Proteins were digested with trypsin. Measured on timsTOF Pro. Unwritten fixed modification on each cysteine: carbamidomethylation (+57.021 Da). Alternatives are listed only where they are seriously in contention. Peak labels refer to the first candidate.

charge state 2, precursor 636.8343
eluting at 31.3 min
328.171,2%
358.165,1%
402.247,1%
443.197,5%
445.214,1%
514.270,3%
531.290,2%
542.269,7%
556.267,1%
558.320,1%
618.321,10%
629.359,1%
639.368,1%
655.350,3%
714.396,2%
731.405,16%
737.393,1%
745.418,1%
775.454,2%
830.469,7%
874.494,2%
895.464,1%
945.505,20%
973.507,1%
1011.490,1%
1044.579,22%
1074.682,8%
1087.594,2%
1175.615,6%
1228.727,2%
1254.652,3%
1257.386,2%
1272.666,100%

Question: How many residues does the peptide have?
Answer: Its length is 12 residues.

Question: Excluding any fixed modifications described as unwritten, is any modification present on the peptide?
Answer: No, there is none to report.

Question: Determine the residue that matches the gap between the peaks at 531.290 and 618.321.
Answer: Taking the difference yields 87.031, in agreement with serine (S), residue mass 87.032.

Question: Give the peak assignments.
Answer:
402.247  y4
531.290  y5 +E
618.321  y6 +S
731.405  y7 +L
830.469  y8 +V
945.505  y9 +D
1044.579  y10 +V
1175.615  y11 +M
328.171  b3 +PMV
443.197  b4 +D
542.269  b5 +V
655.350  b6 +L
514.270  y5-NH3
1272.666  precursor
445.214  int. MVDV

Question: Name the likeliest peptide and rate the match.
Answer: PMVDVLSEVGAR
Chance of being right: 0.99

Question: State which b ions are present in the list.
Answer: b3, b4, b5 and b6.

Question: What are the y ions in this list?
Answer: y4, y5, y6, y7, y8, y9, y10 and y11.

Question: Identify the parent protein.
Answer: EF-hand domain-containing protein (L915_18596, W2FV70), residues 426 to 437 (other genes whose proteins hold it: 2).

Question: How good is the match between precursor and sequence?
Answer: Compared with the calculated m/z (636.8345), the error amounts to -0.3 ppm.